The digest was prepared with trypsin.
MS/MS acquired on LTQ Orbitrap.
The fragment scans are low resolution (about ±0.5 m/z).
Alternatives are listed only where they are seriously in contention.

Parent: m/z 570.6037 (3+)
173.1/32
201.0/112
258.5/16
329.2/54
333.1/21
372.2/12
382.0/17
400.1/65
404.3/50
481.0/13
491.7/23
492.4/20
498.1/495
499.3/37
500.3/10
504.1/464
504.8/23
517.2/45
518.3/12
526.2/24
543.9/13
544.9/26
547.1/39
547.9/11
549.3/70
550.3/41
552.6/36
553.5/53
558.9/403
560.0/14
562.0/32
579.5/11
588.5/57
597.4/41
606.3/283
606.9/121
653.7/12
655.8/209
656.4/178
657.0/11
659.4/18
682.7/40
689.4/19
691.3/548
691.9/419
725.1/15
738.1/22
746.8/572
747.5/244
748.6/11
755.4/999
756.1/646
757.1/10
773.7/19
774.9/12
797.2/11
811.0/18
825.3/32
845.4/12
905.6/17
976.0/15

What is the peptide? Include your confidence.
AEQAVNDHADAAIAADK, confident

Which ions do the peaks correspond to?
173.1: a2
201.0: b2
329.2: b3
333.1: y3
400.1: b4
404.3: y4
491.7: y10++
504.1: y15+++
526.2: b10++
547.1: y16+++
549.3: y11++
562.0: b11++
606.3: y12++
655.8: y13++
691.3: y14++
755.4: y15++

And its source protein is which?
GCK domain-containing protein (OsJ_23150, A3BGQ9), residues 119 to 135.

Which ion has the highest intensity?
The m/z 755.4 peak is y15++, meaning the last 15 residues (QAVNDHADAAIAADK), charge 2+.